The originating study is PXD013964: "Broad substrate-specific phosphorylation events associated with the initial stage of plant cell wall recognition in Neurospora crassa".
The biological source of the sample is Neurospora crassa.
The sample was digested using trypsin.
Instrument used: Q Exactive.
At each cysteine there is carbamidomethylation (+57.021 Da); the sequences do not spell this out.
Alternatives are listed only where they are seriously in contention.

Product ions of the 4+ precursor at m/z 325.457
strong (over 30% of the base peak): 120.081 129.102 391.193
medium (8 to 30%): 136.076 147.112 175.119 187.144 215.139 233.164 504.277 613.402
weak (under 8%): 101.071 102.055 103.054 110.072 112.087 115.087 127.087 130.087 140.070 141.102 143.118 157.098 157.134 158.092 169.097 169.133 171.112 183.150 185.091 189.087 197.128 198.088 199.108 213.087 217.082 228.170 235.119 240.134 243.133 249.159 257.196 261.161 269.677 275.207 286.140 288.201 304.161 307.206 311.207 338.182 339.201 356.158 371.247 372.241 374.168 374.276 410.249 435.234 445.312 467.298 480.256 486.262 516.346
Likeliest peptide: TIETLKPAAVKK 99%
Calculated mass: 1297.7969 Da | Matched intensity: 31% | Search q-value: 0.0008 | Protein match: PH domain-containing protein (NCU00935, Q7SFB2) | Location: 222-233 | Taxon: Neurospora crassa | Observed mass: 1297.799 Da | Order not fixed by the main ion series: T1-I2, E3-L5
Peaks accounted for: 102.055: imm E | 129.102: y1-H2O | 130.087: y1-NH3 | 147.112: y1 | 187.144: a2 | 197.128: b2-H2O | 215.139: b2 | 257.196: y2-H2O | 275.207: y2 | 307.206: y6++ | 371.247: y7++ | 374.276: y3 | 445.312: y4 | 516.346: y5 | 613.402: y6